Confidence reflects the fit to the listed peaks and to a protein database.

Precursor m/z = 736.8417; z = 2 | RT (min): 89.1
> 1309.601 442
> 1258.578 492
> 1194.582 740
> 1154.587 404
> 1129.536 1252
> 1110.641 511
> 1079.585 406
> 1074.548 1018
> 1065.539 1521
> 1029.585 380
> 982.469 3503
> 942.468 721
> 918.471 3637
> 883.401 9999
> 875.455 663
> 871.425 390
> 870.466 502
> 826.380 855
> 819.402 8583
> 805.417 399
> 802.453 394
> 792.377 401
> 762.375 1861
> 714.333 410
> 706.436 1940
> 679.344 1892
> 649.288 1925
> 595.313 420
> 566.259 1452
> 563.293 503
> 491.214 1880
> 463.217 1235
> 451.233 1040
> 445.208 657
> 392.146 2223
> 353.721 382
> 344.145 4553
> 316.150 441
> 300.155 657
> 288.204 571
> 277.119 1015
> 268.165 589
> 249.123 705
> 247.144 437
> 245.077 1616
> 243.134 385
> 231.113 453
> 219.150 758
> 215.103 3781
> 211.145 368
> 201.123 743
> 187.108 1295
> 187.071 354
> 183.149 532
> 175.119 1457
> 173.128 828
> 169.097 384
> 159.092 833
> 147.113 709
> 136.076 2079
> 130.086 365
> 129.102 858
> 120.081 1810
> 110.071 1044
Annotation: 175.12 (y1 +R) | 288.20 (y2 +I) | 451.23 (y3 +M[+31.9898]) | 566.26 (y4 +D) | 679.34 (y5 +L) | 826.38 (y6 +M[+15.9949]) | 883.40 (y7 +G) | 982.47 (y8 +V) | 1129.54 (y9 +F) | 1258.58 (y10 +E) | 215.10 (b2 +VD) | 344.15 (b3 +E) | 491.21 (b4 +F) | 819.40 (y7-CH4SO) | 918.47 (y8-CH4SO) | 1065.54 (y9-CH4SO) | 1194.58 (y10-CH4SO) | 1309.60 (y11-CH4SO) | 187.11 (a2) | 316.15 (a3) | 463.22 (a4) | 219.15 (int FV-CO) | 245.08 (int DE) | 247.14 (int FV) | 249.12 (int EF-CO) | 277.12 (int EF) | 392.15 (int DEF) | 120.08 (imm F)
Likeliest peptide: VDEFVGM[+15.9949]LDM[+31.9898]IR (90%)
Molecular formula: C62H101N15O22S2 | Calculated monoisotopic mass: 1471.6687 Da | Precursor mass error: +0.1 ppm | Explained intensity: 70% | Bond coverage: 10 of 11 | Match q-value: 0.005 | Protein's organism: Mus musculus | Precursor neutral mass: 1471.669 Da | Order not shown by the fragments: V1-D2

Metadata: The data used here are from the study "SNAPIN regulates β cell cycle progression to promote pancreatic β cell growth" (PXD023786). This one is from Mus musculus. Conditions of this sample: strain: Min6; material: pancreatic beta cell line cells; treatment: anti-Flag pull-down; extract: Flag immunoprecipitation eluate. The proteins had been digested by trypsin. The fragmentation method was HCD, and the measurements were made on Orbitrap Fusion Lumos.